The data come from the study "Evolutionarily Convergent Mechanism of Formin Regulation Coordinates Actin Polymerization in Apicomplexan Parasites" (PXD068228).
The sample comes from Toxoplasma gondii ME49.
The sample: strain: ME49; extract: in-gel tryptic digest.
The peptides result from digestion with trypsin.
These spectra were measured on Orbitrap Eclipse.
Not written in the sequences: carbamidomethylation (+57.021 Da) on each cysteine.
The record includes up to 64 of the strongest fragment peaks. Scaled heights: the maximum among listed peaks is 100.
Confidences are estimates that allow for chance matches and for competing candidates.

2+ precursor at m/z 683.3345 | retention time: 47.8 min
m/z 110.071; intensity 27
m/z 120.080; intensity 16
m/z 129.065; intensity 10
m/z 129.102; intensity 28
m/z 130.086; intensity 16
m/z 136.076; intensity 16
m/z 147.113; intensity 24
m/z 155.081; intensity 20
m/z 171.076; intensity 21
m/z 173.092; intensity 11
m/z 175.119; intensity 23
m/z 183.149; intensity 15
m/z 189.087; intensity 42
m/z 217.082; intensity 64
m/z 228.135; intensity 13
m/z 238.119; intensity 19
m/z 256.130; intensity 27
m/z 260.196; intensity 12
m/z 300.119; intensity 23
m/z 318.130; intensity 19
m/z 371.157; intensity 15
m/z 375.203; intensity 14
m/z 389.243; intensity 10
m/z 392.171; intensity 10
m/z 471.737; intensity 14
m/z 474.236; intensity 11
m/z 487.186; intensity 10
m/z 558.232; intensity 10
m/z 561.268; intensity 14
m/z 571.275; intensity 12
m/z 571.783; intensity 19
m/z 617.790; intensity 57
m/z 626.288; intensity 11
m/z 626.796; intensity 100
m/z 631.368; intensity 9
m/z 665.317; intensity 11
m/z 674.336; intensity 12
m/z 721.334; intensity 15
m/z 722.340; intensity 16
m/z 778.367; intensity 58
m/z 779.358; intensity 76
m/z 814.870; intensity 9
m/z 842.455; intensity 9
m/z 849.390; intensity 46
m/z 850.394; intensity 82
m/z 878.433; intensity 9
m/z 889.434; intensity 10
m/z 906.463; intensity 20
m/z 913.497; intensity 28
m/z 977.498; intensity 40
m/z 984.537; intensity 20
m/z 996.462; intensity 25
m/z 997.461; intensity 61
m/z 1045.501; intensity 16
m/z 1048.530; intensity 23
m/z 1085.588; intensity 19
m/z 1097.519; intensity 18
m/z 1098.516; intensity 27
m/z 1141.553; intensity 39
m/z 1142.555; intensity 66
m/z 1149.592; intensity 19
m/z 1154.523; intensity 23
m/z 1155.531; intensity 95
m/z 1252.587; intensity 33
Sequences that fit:
1. SETAAQM(ox)LEEIK, 99%
Mods: oxidation on M7
Formula: C56H96N14O23S
Organism: Toxoplasma gondii
Order taken from the database: S1-E2, Q6-M7, L8-E9
Ions assigned: 129.102 -> y1-H2O; 130.086 -> y1-NH3; 147.113 -> y1; 189.087 -> a2; 217.082 -> b2; 260.196 -> y2; 300.119 -> b3-H2O; 318.130 -> b3; 371.157 -> b4-H2O; 389.243 -> y3; 631.368 -> y5; 674.336 -> parent-H2O^2; 889.434 -> y7-NH3; 906.463 -> y7; 913.497 -> y8-CH4SO; 977.498 -> y8; 984.537 -> y9-CH4SO; 1048.530 -> y9; 1085.588 -> y10-CH4SO; 1149.592 -> y10
Likely interfering peptide: IPGTFAGTEVCGR, charge 2, m/z 682.84; its peaks: 175.119 -> y1; 392.171 -> y3; 721.334 -> y6; 849.390 -> y8; 996.462 -> y9; 1154.523 -> y11